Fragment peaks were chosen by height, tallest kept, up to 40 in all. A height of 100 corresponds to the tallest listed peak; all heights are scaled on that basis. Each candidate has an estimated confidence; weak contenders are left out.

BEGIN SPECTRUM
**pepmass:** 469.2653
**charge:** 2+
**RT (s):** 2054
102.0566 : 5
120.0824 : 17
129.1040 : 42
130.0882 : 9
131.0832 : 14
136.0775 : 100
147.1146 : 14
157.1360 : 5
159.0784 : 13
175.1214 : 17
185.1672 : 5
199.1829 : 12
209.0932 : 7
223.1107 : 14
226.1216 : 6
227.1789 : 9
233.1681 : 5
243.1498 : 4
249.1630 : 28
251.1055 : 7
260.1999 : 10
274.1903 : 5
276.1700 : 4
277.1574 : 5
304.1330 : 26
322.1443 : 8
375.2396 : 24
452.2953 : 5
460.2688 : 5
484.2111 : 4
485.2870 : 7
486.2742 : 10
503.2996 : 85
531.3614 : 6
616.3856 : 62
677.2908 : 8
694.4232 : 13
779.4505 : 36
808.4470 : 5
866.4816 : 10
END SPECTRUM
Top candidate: ASYIQTVR (99%)
Monoisotopic mass: 936.5029 Da
Error: +14.0 ppm
Matched intensity: 71%
Backbone bonds with an ion: 7 of 7
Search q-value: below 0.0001
Measured neutral mass: 936.516 Da
Residues whose order the peaks leave open: none
Ion assignments: 131.08 = a2 | 136.08 = immonium Y | 159.08 = b2 | 175.12 = y1 | 223.11 = SY-CO internal | 243.15 = y4-H2O++ | 249.16 = YI-CO internal | 251.11 = SY internal | 274.19 = y2 | 277.16 = YI internal | 304.13 = b3-H2O | 322.14 = b3 | 375.24 = y3 | 485.29 = y4-H2O | 486.27 = y4-NH3 | 503.30 = y4 | 616.39 = y5 | 779.45 = y6 | 866.48 = y7

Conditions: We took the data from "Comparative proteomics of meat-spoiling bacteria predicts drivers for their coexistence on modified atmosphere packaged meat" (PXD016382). Sample details: material: bacterial cells; medium: meat simulation medium; time: exponential growth phase. The protease here was trypsin. Spectra were acquired by HCD fragmentation; the instrument was Q Exactive HF-X.